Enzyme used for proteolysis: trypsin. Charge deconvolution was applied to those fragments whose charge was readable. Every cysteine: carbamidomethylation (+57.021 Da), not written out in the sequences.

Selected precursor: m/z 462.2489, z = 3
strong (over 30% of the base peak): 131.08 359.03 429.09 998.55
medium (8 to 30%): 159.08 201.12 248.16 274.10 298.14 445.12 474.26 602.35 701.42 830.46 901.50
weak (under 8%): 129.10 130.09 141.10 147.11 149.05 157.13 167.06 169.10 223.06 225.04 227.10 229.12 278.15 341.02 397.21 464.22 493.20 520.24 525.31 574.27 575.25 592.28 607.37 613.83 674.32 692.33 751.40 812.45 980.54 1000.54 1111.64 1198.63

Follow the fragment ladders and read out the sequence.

The precursor has m/z 462.2489 and charge 3+, which gives a neutral mass of 1383.725 Da.

y-ion series, C-terminus onward, starting at 19.018 (water plus a proton):
y1 147.11: +128.09 = K
y2 248.16: +101.05 = T
y4 474.26: +226.10 = a gap that could be E + P
y5 602.35: +128.09 = K
y6 701.42: +99.07 = V
y7 830.46: +129.04 = E
y8 901.50: +71.04 = A
y9 998.55: +97.05 = P
y10 1111.64: +113.09 = L/I
Intact peptide (MH+) less the final y ion: 273.09 = a gap that could be S + W

The b series is read from the N-terminus and starts from a proton (1.007):
b2 159.08: +158.07 = a gap that could be A + S, or G + T
b3 274.10: +115.02 = D

Partial sequence: (158.07 Da)DLPAEVK(226.10 Da)TK. I and L are not distinguished.

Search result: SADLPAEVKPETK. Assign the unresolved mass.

SA accounts for the 158.07 gap (calc. 158.069).
PE accounts for the 226.10 gap (calc. 226.095).
Peptide mass: 1383.725 Da (calculated).

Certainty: almost certain, 99%
Explained peaks: 147.11 (y1), 248.16 (y2), 474.26 (y4), 602.35 (y5), 701.42 (y6), 830.46 (y7), 901.50 (y8), 998.55 (y9), 1111.64 (y10), 613.83 (y11^2+), 159.08 (b2), 274.10 (b3), 129.10 (y1-18), 130.09 (y1-17), 229.12 (y4-17^2+), 812.45 (y7-18), 980.54 (y9-18), 131.08 (a2), 141.10 (int. PA-28), 169.10 (int. PA), 227.10 (int. PE), 298.14 (int. PAE), 397.21 (int. ADLP), 525.31 (int. PAEVK)